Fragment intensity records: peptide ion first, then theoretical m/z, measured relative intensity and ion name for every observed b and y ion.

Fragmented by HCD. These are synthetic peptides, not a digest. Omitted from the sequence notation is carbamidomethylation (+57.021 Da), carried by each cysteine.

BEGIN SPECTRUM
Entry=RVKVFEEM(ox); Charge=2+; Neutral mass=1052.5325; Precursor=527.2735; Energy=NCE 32
m/z | Intensität | Zuordnung
166.053 | 1000 | y1
256.177 | 40 | b2
295.096 | 180 | y2
380.229 | 70 | b6(2+)
384.272 | 160 | b3
444.751 | 220 | b7(2+)
483.340 | 290 | b4
571.207 | 40 | y4
630.409 | 330 | b5
759.451 | 590 | b6
888.494 | 530 | b7
END SPECTRUM

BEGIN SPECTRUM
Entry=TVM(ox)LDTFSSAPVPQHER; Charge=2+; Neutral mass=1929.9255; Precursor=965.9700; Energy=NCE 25
m/z | Intensität | Zuordnung
175.119 | 70 | y1
201.123 | 30 | b2
304.162 | 80 | y2
348.159 | 210 | b3
441.220 | 100 | y3
461.243 | 50 | b4
569.279 | 30 | y4
576.270 | 80 | b5
666.332 | 1000 | y5
677.317 | 90 | b6
678.339 | 50 | y12(2+)
735.852 | 20 | y13(2+)
765.400 | 20 | y6
792.394 | 40 | y14(2+)
824.386 | 70 | b7
862.453 | 730 | y7
865.912 | 320 | y15(2+)
911.418 | 30 | b8
933.490 | 200 | y8
998.450 | 20 | b9
1020.522 | 240 | y9
1069.487 | 70 | b10
1107.554 | 340 | y10
1254.623 | 180 | y11
1265.608 | 80 | b12
1355.670 | 180 | y12
1470.697 | 170 | y13
1583.781 | 80 | y14
1627.778 | 30 | b15
1756.821 | 20 | b16
END SPECTRUM

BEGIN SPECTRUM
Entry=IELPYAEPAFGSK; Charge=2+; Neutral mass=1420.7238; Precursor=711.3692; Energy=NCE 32
m/z | Intensität | Zuordnung
147.113 | 70 | y1
243.134 | 1000 | b2
291.166 | 80 | y3
356.218 | 80 | b3
438.235 | 80 | y4
509.272 | 20 | y5
533.764 | 530 | y10(2+)
590.306 | 90 | y11(2+)
606.325 | 600 | y6
735.367 | 140 | y7
806.404 | 350 | y8
969.468 | 280 | y9
1066.520 | 680 | y10
1179.604 | 90 | y11
END SPECTRUM

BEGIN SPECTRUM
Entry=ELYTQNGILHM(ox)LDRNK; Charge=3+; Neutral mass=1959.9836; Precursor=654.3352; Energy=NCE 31
m/z | Intensität | Zuordnung
147.113 | 177 | y1
243.134 | 274 | b2
261.156 | 39 | y2
417.257 | 157 | y3
465.235 | 177 | y7(2+)
521.777 | 39 | y8(2+)
606.830 | 216 | y10(2+)
663.851 | 588 | y11(2+)
727.880 | 471 | y12(2+)
778.404 | 1000 | y13(2+)
792.403 | 118 | y6
850.925 | 118 | b14(2+)
859.936 | 804 | y14(2+)
929.462 | 177 | y7
1042.546 | 98 | y8
END SPECTRUM

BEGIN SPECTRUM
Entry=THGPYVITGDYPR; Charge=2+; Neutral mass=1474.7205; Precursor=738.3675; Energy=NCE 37
m/z | Intensität | Zuordnung
175.119 | 170 | y1
239.114 | 1000 | b2
272.172 | 170 | y2
296.135 | 270 | b3
435.235 | 750 | y3
550.262 | 30 | y4
556.251 | 20 | b5
607.283 | 100 | y5
655.320 | 40 | b6
687.844 | 40 | y12(2+)
708.331 | 220 | y6
768.404 | 20 | b7
821.415 | 320 | y7
920.484 | 180 | y8
1083.547 | 100 | y9
1180.600 | 400 | y10
1237.621 | 990 | y11
END SPECTRUM

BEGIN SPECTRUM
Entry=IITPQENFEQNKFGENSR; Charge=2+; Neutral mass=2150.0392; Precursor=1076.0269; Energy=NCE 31
m/z | Intensität | Zuordnung
175.119 | 40 | y1
227.175 | 220 | b2
262.151 | 40 | y2
328.223 | 80 | b3
376.194 | 90 | y3
505.237 | 30 | y4
562.258 | 230 | y5
709.326 | 240 | y6
735.342 | 40 | y12(2+)
799.863 | 40 | y13(2+)
837.421 | 100 | y7
863.893 | 50 | y14(2+)
912.419 | 1000 | y15(2+)
951.464 | 100 | y8
962.943 | 420 | y16(2+)
1019.485 | 30 | y17(2+)
1079.523 | 120 | y9
1208.565 | 80 | y10
1355.634 | 60 | y11
1469.677 | 80 | y12
1598.719 | 30 | y13
1823.831 | 30 | y15
END SPECTRUM

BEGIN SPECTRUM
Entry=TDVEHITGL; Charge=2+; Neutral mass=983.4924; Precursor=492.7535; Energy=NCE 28
m/z | Intensität | Zuordnung
132.102 | 500 | y1
189.123 | 780 | y2
217.082 | 1000 | b2
290.171 | 220 | y3
291.630 | 40 | b5(2+)
316.150 | 80 | b3
348.172 | 30 | b6(2+)
384.716 | 60 | y7(2+)
398.695 | 80 | b7(2+)
403.255 | 50 | y4
427.206 | 60 | b8(2+)
540.314 | 170 | y5
582.252 | 340 | b5
669.357 | 340 | y6
695.336 | 450 | b6
768.425 | 880 | y7
796.384 | 430 | b7
853.405 | 360 | b8
883.452 | 390 | y8
END SPECTRUM

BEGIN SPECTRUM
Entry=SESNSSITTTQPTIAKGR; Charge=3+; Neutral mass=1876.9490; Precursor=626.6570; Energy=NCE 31
m/z | Intensität | Zuordnung
217.082 | 490 | b2
232.140 | 80 | y2
304.114 | 80 | b3
360.235 | 50 | y3
371.732 | 140 | y7(2+)
418.157 | 10 | b4
431.272 | 130 | y4
486.285 | 70 | y9(2+)
505.189 | 30 | b5
536.809 | 110 | y10(2+)
544.357 | 70 | y5
587.333 | 340 | y11(2+)
643.875 | 160 | y12(2+)
645.404 | 60 | y6
687.391 | 170 | y13(2+)
730.907 | 200 | y14(2+)
742.457 | 1000 | y7
787.928 | 100 | y15(2+)
823.915 | 20 | b16(2+)
831.444 | 340 | y16(2+)
870.516 | 170 | y8
971.563 | 160 | y9
1072.611 | 130 | y10
1173.659 | 200 | y11
1286.743 | 30 | y12
END SPECTRUM

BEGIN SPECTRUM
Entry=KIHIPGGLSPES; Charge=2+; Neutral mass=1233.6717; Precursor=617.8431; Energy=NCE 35
m/z | Intensität | Zuordnung
106.050 | 30 | y1
235.092 | 80 | y2
242.186 | 30 | b2
332.145 | 1000 | y3
352.216 | 20 | b7(2+)
379.245 | 160 | b3
408.758 | 40 | b8(2+)
419.177 | 150 | y4
452.274 | 70 | b9(2+)
492.329 | 560 | b4
500.801 | 50 | b10(2+)
565.322 | 20 | b11(2+)
589.382 | 20 | b5
703.425 | 50 | b7
743.357 | 150 | y8
816.509 | 70 | b8
903.541 | 160 | b9
END SPECTRUM

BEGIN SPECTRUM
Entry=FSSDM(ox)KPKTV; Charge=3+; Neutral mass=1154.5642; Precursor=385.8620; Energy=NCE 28
m/z | Intensität | Zuordnung
118.086 | 220 | y1
219.134 | 580 | y2
222.644 | 20 | y4(2+)
235.108 | 340 | b2
286.692 | 10 | y5(2+)
322.140 | 10 | b3
347.229 | 100 | y3
360.210 | 440 | y6(2+)
417.723 | 240 | y7(2+)
444.282 | 770 | y4
461.239 | 540 | y8(2+)
469.226 | 30 | b8(2+)
504.755 | 1000 | y9(2+)
519.750 | 20 | b9(2+)
572.377 | 230 | y5
719.412 | 160 | y6
834.439 | 180 | y7
921.471 | 20 | y8
END SPECTRUM

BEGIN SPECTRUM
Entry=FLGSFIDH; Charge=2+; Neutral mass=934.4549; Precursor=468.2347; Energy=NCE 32
m/z | Intensität | Zuordnung
156.077 | 780 | y1
261.160 | 210 | b2
271.104 | 890 | y2
318.181 | 20 | b3
384.188 | 250 | y3
405.213 | 60 | b4
531.256 | 140 | y4
618.288 | 80 | y5
675.310 | 1000 | y6
788.394 | 220 | y7
END SPECTRUM

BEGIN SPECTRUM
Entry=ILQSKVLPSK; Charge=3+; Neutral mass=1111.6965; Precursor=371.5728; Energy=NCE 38
m/z | Intensität | Zuordnung
147.113 | 280 | y1
227.175 | 40 | b2
234.145 | 450 | y2
331.198 | 1000 | y3
355.234 | 20 | b3
444.282 | 260 | y4
543.350 | 70 | y5
669.429 | 40 | b6
671.445 | 40 | y6
758.477 | 80 | y7
886.536 | 10 | y8
END SPECTRUM